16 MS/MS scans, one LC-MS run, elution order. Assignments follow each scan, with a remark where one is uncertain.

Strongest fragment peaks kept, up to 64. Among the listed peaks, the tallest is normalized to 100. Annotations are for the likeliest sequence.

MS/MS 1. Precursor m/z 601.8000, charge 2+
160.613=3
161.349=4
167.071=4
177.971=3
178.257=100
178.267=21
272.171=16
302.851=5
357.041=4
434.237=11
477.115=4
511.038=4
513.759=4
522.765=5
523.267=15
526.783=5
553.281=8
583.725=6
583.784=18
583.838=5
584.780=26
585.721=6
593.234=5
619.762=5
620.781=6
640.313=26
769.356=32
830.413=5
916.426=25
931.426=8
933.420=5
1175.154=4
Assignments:
272.17,y2
553.28,y5
640.31,y6
769.36,y7
916.43,y8
522.77,y9²⁺
434.24,b4
931.43,b9
513.76,y9-H2O²⁺
Possible peptides:
#1 ASKFESGSHPR: almost certain, 99%
Intensity explained: 34% | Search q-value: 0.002 | Residues the ladder does not order: A1-S2, G7-H9, P10-R11

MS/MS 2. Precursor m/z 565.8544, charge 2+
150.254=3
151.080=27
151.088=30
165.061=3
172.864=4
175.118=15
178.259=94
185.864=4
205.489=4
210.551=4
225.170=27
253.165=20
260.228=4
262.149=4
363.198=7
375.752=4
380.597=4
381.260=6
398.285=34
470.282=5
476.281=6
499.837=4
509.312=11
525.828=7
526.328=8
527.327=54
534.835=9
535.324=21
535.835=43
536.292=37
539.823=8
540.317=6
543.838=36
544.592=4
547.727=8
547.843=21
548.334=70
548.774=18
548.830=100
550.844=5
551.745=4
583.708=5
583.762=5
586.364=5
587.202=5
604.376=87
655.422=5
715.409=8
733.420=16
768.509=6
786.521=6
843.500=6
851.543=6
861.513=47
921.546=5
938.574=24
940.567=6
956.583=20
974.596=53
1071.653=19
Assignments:
175.12,y1
262.15,y2
363.20,y3
476.28,y4
604.38,y5
733.42,y6
861.51,y7
974.60,y8
398.29,b3
527.33,b4
655.42,b5
768.51,b6
956.58,b8
586.36,y5-H2O
715.41,y6-H2O
843.50,y7-H2O
253.17,b2-NH3
381.26,b3-NH3
509.31,b4-H2O
375.75,b6-H2O²⁺
851.54,b7-H2O
938.57,b8-H2O
470.28,b8-NH3²⁺
Possible peptides:
#1 RLKEKLTSR: almost certain, 99%
Intensity explained: 40% | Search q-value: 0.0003 | Residues the ladder does not order: none

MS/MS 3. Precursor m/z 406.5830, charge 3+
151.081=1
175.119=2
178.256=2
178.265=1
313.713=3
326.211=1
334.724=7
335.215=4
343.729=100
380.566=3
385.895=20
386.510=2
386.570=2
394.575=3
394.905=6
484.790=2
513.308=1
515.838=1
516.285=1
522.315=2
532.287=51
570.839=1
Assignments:
175.12,y1
343.73,y5²⁺
532.29,b4
522.32,b8²⁺
335.22,y5-NH3²⁺
513.31,b8-H2O²⁺
Possible peptides:
#1 RFLDARRKR: highly likely, 90%
Intensity explained: 74% | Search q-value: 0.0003 | Residues the ladder does not order: R1-D4, A5-K8

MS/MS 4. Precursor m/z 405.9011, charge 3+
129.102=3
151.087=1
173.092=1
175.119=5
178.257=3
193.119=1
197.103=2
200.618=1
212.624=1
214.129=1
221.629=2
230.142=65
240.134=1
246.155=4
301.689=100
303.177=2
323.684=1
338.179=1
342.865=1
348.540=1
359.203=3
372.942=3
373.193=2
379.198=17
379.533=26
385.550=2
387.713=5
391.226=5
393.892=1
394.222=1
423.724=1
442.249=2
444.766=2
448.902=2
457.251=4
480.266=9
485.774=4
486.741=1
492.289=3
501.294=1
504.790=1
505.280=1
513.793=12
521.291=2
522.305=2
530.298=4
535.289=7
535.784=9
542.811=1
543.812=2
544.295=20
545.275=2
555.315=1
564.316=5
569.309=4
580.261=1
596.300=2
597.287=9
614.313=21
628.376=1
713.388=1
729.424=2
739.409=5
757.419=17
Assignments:
175.12,y1
246.16,y2
230.14,y4²⁺
338.18,y6²⁺
387.71,y7²⁺
522.31,y9²⁺
348.54,y9³⁺
173.09,b2
628.38,b6
757.42,b7
485.77,b9²⁺
521.29,b10²⁺
193.12,y3-NH3²⁺
442.25,y4-NH3
221.63,y4-NH3²⁺
379.20,y7-NH3²⁺
457.25,y8-NH3²⁺
513.79,y9-NH3²⁺
564.32,y10-NH3²⁺
739.41,b7-H2O
729.42,a7
Possible peptides:
#1 ATLRVSEGRAR: almost certain, 99%
Intensity explained: 37% | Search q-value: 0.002 | Residues the ladder does not order: A1-T2, L3-R4, G8-R9

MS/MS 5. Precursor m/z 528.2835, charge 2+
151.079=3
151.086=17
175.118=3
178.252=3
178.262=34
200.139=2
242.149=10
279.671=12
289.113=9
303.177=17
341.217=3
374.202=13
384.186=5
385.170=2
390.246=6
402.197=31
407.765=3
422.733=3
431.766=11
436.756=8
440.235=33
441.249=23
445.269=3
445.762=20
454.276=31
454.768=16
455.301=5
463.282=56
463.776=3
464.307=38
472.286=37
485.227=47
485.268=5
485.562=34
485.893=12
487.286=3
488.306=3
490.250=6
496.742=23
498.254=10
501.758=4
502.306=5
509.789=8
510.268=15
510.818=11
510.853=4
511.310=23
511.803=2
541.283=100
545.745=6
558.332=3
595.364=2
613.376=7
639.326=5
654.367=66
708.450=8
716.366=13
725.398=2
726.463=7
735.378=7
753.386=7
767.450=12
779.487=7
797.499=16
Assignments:
175.12,y1
303.18,y2
440.24,y3
541.28,y4
654.37,y5
767.45,y6
441.25,y7²⁺
289.11,b3
402.20,b4
753.39,b7
384.19,b4-H2O
385.17,b4-NH3
498.25,b5-NH3
735.38,b7-H2O
374.20,a4
341.22,int(NLI)
Possible peptides:
#1 SSNLITHQR: almost certain, 99%
Intensity explained: 36% | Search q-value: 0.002 | Residues the ladder does not order: none

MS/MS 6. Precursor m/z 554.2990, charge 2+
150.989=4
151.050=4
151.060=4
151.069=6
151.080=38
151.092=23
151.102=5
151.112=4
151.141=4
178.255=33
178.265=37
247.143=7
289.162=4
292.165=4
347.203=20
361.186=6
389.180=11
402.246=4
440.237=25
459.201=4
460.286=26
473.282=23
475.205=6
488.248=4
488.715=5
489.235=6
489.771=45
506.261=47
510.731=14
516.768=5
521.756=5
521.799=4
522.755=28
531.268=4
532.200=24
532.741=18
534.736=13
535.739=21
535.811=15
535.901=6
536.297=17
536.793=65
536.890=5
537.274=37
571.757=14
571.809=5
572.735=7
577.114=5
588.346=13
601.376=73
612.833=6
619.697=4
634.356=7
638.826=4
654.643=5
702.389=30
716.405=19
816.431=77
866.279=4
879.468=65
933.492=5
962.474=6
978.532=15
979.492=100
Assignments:
347.20,y3
460.29,y4
588.35,y5
702.39,y6
816.43,y7
979.49,y8
292.17,b2
962.47,y8-NH3
389.18,b3-NH3
Possible peptides:
#1 KYNNQLATR: almost certain, 99%
Intensity explained: 25% | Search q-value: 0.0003 | Residues the ladder does not order: A7-R9
Probably mixed in: KVYDKAINR [z=2] - y2 289.16, y3 402.25, y4 473.28, b4 506.26, y5 601.38, b5 634.36, y6 716.41, y7 879.47, y8 978.53

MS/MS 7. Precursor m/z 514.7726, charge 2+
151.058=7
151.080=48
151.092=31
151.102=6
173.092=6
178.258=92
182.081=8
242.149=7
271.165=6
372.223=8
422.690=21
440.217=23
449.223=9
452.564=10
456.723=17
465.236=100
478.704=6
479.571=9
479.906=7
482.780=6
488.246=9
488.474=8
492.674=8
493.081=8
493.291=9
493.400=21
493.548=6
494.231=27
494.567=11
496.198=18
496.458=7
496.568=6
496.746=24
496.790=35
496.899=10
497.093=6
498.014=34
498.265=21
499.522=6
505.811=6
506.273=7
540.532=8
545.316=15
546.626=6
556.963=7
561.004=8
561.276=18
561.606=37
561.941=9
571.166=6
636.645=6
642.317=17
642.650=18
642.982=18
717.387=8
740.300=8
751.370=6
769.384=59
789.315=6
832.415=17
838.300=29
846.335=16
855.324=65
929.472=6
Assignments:
717.39,y6
832.42,y7
929.47,y8
465.24,y8²⁺
440.22,b4
769.38,b7
449.22,b8²⁺
242.15,y2-H2O
456.72,y8-NH3²⁺
751.37,b7-H2O
Possible peptides:
#1 VPDQNSKQL: almost certain, 99%
Intensity explained: 23% | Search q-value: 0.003 | Residues the ladder does not order: N5-K7
Probably mixed in: TADYHSNGY [z=2] - b2 173.09, y1 182.08, y6 740.30, b7 789.32, b8 846.34, y7 855.32

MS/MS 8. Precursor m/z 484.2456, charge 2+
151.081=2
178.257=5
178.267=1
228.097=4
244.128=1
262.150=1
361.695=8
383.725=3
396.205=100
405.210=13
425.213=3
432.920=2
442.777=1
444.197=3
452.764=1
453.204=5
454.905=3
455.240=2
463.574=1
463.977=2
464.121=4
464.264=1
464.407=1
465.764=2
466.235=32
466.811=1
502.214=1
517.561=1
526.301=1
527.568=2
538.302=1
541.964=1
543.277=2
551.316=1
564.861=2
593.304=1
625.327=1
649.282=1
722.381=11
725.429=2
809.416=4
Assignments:
262.15,y2
425.21,y3
538.30,y4
625.33,y5
722.38,y6
361.70,y6²⁺
809.42,y7
405.21,y7²⁺
543.28,b6
396.21,y7-H2O²⁺
228.10,b3-H2O
Possible peptides:
#1 ASSPSIYSR: almost certain, 99%
Intensity explained: 63% | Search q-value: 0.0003 | Residues the ladder does not order: A1-S2, S8-R9

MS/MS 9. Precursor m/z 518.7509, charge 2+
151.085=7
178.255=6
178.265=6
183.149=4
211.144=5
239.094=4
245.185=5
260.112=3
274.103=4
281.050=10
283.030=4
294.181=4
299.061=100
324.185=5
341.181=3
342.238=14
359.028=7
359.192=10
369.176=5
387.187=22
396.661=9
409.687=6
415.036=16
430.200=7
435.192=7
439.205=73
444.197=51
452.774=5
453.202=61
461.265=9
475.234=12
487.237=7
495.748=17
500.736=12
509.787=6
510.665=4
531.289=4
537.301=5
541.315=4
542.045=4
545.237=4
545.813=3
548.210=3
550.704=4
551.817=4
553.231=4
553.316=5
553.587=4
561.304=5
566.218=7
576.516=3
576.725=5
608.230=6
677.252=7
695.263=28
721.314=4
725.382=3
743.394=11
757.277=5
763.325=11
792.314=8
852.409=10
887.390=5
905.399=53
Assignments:
245.19,y2
342.24,y3
852.41,y7
475.23,y8²⁺
566.22,b5
695.26,b6
792.31,b7
396.66,b7²⁺
905.40,b8
453.20,b8²⁺
548.21,b5-H2O
677.25,b6-H2O
887.39,b8-H2O
444.20,b8-H2O²⁺
608.23,int(PDEHE)
Possible peptides:
#1 SPDEHEPLL: almost certain, 99%
Intensity explained: 37% | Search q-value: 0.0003 | Residues the ladder does not order: D3-H5

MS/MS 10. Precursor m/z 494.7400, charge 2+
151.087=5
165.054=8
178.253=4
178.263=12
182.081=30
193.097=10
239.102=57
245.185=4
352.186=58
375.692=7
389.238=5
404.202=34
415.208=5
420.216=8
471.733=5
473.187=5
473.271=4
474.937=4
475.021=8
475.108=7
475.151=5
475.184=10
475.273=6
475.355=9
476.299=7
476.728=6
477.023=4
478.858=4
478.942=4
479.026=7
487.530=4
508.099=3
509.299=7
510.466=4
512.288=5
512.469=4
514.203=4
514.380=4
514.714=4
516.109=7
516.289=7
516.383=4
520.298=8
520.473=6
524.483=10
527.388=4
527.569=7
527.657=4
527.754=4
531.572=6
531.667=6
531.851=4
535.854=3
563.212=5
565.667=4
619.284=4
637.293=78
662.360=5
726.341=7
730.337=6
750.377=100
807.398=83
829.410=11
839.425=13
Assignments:
182.08,y1
239.10,y2
352.19,y3
637.29,b6
750.38,b7
375.69,b7²⁺
807.40,b8
404.20,b8²⁺
619.28,b6-H2O
Possible peptides:
#1 HSDPSILGY: highly likely, 90%
Intensity explained: 58% | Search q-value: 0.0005 | Residues the ladder does not order: H1-I6

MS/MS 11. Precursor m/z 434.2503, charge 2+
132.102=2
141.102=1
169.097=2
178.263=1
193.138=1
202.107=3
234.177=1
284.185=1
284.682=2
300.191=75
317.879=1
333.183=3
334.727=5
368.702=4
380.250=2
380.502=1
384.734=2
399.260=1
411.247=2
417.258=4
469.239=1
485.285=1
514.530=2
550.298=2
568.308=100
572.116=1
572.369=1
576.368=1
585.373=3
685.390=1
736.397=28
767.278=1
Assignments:
132.10,y1
300.19,y3
399.26,y4
469.24,b5
568.31,b6
736.40,b8
550.30,b6-H2O
141.10,int(PA-CO)
169.10,int(PA)
Possible peptides:
#1 VPQSGVPAL: about even, 60%
#2 VPGAGSVPAI: less likely, 30%
Another sequence also explains some of the peaks.

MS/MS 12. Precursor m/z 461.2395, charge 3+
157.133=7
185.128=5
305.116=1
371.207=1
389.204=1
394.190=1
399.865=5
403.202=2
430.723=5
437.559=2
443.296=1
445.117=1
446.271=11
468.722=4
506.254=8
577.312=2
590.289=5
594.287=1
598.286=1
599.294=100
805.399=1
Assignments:
446.27,y4
577.31,y5
506.25,y8²⁺
599.29,y9²⁺
399.87,y9³⁺
437.56,y10³⁺
185.13,b2
371.21,b3
805.40,b6
403.20,b6²⁺
468.72,b7²⁺
590.29,y9-H2O²⁺
157.13,a2
Possible peptides:
#1 ALWDRYMGTLR: highly likely, 90%
Intensity explained: 92% | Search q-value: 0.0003 | Residues the ladder does not order: D4-Y6, G8-R11

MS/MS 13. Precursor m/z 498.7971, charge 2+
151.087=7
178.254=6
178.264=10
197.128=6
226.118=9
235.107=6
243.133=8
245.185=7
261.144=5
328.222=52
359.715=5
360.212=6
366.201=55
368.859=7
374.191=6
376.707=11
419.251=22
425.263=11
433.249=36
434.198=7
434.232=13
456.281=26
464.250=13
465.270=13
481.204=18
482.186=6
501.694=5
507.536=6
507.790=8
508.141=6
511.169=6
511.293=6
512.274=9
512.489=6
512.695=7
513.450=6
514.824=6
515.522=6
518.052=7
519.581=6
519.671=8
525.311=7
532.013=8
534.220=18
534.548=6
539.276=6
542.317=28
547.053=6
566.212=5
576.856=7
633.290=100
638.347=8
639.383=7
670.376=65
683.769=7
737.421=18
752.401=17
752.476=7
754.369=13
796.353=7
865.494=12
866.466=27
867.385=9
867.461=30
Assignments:
245.19,y2
639.38,y6
752.48,y7
425.26,y8²⁺
752.40,b7
376.71,b7²⁺
865.49,b8
433.25,b8²⁺
Possible peptides:
#1 FPLSGHLLL: highly likely, 90%
Intensity explained: 12% | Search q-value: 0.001 | Residues the ladder does not order: S4-L7

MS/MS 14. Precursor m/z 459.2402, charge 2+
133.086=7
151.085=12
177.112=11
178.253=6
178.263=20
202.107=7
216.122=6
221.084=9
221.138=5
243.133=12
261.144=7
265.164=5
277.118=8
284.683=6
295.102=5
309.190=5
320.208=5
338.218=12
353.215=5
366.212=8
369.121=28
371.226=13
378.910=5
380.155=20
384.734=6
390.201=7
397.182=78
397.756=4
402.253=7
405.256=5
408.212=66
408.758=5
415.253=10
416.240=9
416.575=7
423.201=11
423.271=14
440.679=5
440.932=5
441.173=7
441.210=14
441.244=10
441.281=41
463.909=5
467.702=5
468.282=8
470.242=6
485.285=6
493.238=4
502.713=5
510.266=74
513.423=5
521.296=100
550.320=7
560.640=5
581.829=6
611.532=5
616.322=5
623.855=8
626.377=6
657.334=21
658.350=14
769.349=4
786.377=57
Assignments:
261.14,y2
408.21,y3
521.30,y4
397.18,b5
510.27,b6
657.33,b7
786.38,b8
243.13,y2-H2O
390.20,y3-H2O
380.16,b5-NH3
493.24,b6-NH3
769.35,b8-NH3
277.12,int(FE)
Possible peptides:
#1 GPNGAIFEL: almost certain, 98%
Intensity explained: 51% | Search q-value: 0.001 | Residues the ladder does not order: G1-A5

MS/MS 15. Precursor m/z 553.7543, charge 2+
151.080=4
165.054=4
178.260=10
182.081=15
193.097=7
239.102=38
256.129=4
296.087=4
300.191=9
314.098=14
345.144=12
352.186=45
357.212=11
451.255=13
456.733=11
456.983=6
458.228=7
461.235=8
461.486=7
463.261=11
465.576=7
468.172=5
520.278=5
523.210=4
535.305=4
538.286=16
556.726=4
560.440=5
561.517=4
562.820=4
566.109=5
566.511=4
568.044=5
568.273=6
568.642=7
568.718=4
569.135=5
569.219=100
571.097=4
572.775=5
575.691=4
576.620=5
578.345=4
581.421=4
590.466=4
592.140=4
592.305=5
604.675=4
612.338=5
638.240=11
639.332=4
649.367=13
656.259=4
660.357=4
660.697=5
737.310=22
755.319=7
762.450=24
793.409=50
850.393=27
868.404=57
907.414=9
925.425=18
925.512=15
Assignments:
182.08,y1
239.10,y2
352.19,y3
451.26,y4
538.29,y5
639.33,y6
793.41,y8
314.10,b3
468.17,b5
569.22,b6
755.32,b8
868.40,b9
925.43,b10
520.28,y5-H2O
296.09,b3-H2O
638.24,b7-H2O
737.31,b8-H2O
850.39,b9-H2O
907.41,b10-H2O
256.13,int(PGT)
300.19,int(SVL)
357.21,int(SVLG)
Possible peptides:
#1 [Gln->pyro-Glu]-QSDPGTSVLGY: almost certain, 99%
Intensity explained: 64% | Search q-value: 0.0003 | Residues the ladder does not order: Q1-D3, P4-G5
Probably mixed in: HLDLGILYY [z=2] - y2 345.14, y3 458.23, b6 649.37, b7 762.45, b8 925.51

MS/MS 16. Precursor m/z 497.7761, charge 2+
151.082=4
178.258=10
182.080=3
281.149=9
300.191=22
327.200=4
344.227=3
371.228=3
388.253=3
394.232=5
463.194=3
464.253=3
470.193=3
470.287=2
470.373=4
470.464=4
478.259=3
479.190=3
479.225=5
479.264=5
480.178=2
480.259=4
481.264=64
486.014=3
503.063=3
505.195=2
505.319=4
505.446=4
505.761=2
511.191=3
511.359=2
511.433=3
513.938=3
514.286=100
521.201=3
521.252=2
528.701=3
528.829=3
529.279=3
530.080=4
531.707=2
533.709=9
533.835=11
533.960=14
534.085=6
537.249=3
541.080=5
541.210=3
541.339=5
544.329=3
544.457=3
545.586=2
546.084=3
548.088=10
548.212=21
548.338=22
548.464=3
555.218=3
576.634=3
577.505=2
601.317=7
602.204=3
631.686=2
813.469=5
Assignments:
182.08,y1
281.15,y2
394.23,y3
481.26,y4
514.29,b5
601.32,b6
813.47,b8
300.19,int(SLV)
Possible peptides:
#1 GTELLSLVY: highly likely, 95%
Intensity explained: 46% | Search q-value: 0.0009 | Residues the ladder does not order: G1-L5

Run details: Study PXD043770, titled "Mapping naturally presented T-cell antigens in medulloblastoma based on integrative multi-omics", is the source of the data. Organism(s): Homo sapiens. Sample details: material: brain tumor tissue; clinical group: medulloblastoma; extract: HLA class I immunoprecipitation (W6/32). Digestion: none; peptides measured without protease treatment. Fragmentation: CID; instrument: Orbitrap Fusion Lumos.